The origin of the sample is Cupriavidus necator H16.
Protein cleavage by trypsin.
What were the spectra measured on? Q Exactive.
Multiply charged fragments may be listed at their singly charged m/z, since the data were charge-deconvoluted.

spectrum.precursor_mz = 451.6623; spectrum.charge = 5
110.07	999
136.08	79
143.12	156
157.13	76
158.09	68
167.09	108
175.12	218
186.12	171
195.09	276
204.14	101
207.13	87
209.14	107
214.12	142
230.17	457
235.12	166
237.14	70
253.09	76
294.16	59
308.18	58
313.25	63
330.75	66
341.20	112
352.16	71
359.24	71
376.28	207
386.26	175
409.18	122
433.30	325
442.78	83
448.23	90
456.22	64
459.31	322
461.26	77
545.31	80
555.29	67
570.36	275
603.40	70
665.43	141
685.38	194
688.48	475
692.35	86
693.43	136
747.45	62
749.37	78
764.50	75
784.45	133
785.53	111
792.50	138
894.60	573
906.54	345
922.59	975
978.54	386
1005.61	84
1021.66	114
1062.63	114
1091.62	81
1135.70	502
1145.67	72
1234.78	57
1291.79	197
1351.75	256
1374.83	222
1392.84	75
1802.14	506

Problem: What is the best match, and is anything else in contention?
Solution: TK[TMT6plex]PHVNVGTIGHVDHGK[TMT6plex]
Chance of being right: 0.99
Other candidates: none

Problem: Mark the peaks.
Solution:
Imm-H 110.07
whole tag 230.17
internal GHV 294.16
internal IGH 308.18
internal HVD 352.16
y1 376.28
internal GHVD 409.18
y2 433.30
internal PHVN 448.23
b2 459.31
y6++ 461.26
y3 570.36
a4 665.43
y4 685.38
b4 693.43
a5 764.50
y5 784.45
b5 792.50
b6 906.54
y7 978.54
b7 1005.61
b8 1062.63
y8 1091.62
b9-H2O 1145.67

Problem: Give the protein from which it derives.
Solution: Elongation factor Tu (tuf1, Q0K5Z9), residues 9 to 25.

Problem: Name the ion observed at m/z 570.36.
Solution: The peak at m/z 570.36 comes from y3, that is, the last 3 residues (HGK), charge 1+.

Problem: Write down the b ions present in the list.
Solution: b2, b4, b5, b6, b7 and b8.